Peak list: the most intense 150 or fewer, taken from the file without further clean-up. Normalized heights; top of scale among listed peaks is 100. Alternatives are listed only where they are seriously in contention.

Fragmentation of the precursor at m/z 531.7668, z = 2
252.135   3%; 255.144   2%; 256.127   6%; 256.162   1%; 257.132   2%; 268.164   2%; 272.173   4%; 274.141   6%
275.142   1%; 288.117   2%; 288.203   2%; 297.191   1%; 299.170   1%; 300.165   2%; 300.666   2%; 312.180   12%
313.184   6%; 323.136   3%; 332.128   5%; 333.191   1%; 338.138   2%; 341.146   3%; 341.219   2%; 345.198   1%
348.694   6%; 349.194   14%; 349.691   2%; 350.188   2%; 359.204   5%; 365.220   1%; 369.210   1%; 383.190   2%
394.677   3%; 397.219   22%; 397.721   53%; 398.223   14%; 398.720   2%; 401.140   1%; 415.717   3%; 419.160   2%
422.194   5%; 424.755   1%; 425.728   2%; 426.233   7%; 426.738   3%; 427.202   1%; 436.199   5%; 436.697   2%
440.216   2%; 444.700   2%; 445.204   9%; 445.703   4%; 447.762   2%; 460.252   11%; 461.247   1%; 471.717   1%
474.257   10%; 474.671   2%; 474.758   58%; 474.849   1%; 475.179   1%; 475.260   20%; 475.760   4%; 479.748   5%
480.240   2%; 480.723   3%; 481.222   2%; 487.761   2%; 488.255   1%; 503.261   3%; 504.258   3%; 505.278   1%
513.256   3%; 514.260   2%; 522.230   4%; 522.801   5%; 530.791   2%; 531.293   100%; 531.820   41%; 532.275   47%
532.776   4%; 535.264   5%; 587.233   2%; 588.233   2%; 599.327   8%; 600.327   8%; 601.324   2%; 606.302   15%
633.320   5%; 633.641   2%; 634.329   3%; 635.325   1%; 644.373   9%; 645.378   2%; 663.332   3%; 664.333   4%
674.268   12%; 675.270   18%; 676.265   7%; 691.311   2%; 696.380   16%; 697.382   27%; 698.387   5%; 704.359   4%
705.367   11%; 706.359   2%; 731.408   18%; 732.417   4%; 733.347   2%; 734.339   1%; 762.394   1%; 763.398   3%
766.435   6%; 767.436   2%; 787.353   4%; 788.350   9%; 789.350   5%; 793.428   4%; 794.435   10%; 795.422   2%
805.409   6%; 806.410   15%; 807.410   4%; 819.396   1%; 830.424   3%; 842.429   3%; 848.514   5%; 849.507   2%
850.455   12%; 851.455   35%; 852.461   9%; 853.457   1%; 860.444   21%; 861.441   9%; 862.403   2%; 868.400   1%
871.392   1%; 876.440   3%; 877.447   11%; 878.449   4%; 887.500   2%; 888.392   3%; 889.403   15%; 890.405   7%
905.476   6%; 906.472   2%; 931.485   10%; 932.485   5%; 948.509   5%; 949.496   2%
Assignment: MAESLATSPR
Posterior probability: 0.90
Mods: none
Calculated monoisotopic mass: 1061.5175 Da
Matched intensity: 10%
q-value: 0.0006
Source protein: Penicillin-binding protein activator LpoB (MXAN_5684, Q1D0K1)
Protein's organism: Myxococcus xanthus
Neutral mass: 1061.519 Da
What each peak is: 255.144 y2-NH3 | 272.173 y2 | 332.128 b3 | 359.204 y3 | 419.160 b4 | 460.252 y4 | 644.373 y6 | 645.378 y6 iso1 | 731.408 y7 | 732.417 y7 iso1 | 860.444 y8 | 861.441 y8 iso1 | 931.485 y9 | 932.485 y9 iso1
Apparently also in the isolation window: LPGPPPQAQR (2+), giving 268.164 b3 | 365.220 b4 | 599.327 y5 | 696.380 y6 | 793.428 y7 | 850.455 y8

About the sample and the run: The biological material was derived from Myxococcus xanthus DK 1622. Conditions of this sample: strain: DK1622 background; material: cells. Protein digestion was performed with trypsin. The instrument in this experiment was Orbitrap Exploris 480; ions were fragmented by HCD.